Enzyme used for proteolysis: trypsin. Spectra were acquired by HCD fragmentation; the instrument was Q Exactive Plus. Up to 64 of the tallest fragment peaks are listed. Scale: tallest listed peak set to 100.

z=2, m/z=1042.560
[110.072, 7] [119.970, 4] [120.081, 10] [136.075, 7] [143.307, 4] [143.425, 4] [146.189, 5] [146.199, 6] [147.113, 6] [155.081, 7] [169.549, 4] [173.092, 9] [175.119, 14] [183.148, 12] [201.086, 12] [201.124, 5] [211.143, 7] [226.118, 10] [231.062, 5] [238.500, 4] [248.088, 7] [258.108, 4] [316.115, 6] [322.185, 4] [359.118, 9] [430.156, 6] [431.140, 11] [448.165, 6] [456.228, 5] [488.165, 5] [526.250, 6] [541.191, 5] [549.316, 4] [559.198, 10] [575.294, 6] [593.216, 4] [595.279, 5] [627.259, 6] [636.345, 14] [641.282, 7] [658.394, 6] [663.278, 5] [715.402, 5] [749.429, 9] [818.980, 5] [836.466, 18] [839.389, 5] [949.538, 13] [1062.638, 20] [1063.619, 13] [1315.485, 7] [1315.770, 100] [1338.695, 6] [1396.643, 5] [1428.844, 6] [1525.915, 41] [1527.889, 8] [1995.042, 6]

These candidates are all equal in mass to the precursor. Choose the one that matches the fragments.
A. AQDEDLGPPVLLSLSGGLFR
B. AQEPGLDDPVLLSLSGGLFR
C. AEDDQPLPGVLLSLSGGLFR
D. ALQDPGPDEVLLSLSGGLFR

Pick C, AEDDQPLPGVLLSLSGGLFR.

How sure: 0.99
Marked peaks: Imm-F (120.081), int PG (155.081), a2 (173.092), y1 (175.119), int PL-CO (183.148), b2 (201.086), int LS (201.124), int PL (211.143), int QP (226.118), int DD (231.062), b3 (316.115), y2 (322.185), int DDQ (359.118), b4 (431.140), int EDDQ (488.165), b5-H2O (541.191), y5 (549.316), b5 (559.198), y6 (636.345), y13++ (658.394), y7 (749.429), y16-NH3++ (818.980), y8 (836.466), y9 (949.538), y10 (1062.638), y13 (1315.770), y14 (1428.844), y15 (1525.915), y19-H2O (1995.042)